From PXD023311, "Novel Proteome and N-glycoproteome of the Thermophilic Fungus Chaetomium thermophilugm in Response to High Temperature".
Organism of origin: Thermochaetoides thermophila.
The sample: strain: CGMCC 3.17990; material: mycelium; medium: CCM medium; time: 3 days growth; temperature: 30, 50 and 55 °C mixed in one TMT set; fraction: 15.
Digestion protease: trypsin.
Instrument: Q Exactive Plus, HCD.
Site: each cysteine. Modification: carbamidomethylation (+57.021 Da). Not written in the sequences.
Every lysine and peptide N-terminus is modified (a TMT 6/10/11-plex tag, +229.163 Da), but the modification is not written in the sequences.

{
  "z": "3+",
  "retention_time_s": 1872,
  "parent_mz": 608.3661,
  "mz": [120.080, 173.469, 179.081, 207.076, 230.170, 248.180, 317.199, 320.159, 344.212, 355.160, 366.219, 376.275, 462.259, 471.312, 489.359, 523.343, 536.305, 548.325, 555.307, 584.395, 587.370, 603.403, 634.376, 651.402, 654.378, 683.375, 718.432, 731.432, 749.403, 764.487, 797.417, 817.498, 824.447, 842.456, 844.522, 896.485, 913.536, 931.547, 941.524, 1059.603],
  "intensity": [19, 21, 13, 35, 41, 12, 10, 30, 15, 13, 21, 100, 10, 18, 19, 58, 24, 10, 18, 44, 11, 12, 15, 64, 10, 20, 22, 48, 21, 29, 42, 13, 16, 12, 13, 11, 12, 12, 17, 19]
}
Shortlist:
* IQLM(ox)LSQIQFK: very strong
Monoisotopic mass: 1822.0792 Da; Precursor mass error: -1.5 ppm; Matched intensity: 52%; Bonds covered: 9 of 10; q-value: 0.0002; Stretches of unproven order: I1-Q2
Marked peaks:
y1: 376.275
y3: 651.402
y2: 523.343
b4: 731.432
b3: 584.395
intact tag: 230.170
y4: 764.487
b7: 1059.603
F immonium: 120.080
b2: 471.312
y3-NH3: 634.376
b5: 844.522
b6-H2O: 913.536
b6: 931.547